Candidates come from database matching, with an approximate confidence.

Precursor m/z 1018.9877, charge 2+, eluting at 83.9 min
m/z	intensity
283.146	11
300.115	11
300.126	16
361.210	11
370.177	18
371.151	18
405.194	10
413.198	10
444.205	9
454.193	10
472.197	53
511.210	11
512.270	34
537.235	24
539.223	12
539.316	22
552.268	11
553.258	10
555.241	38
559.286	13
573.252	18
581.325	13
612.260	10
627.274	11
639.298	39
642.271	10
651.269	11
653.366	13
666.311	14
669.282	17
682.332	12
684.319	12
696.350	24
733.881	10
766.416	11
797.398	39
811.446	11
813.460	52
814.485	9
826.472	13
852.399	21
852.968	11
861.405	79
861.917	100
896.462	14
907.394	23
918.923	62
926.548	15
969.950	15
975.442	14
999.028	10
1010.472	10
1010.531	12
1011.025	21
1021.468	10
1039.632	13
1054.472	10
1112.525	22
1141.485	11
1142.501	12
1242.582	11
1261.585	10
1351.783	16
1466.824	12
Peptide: VTDPVGDIVSFMHSFEEK
Confidence: firm, 99%
Error: +2.3 ppm | Intensity explained: 33% | Bond coverage: 12 of 17 | Source protein: FAS-associated factor 2 (FAF2, Q96CS3) | Protein positions: 129-146 | Precursor neutral mass: 2035.961 Da | Stretches of unproven order: V1-T2, G6-D7, M12-H13, E16-K18
Interpreted peaks: 405.194: y3 +EEK; 552.268: y4 +F; 639.298: y5 +S; 907.394: y7 +MH; 1054.472: y8 +F; 1141.485: y9 +S; 861.405: y15(2+); 918.923: y16(2+) +D; 413.198: b4; 512.270: b5 +V; 684.319: b7 +GD; 797.398: b8 +I; 896.462: b9 +V; 852.399: y15-H2O(2+); 666.311: b7-H2O; 1010.472: prec-NH3(2+); 581.325: PVGDIV internal

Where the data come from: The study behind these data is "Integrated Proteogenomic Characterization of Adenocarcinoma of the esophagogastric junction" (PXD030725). Material from Homo sapiens was analysed. Experimental condition: material: esophagogastric junction tissue. The protease used was trypsin. The measurements were made on autoflex.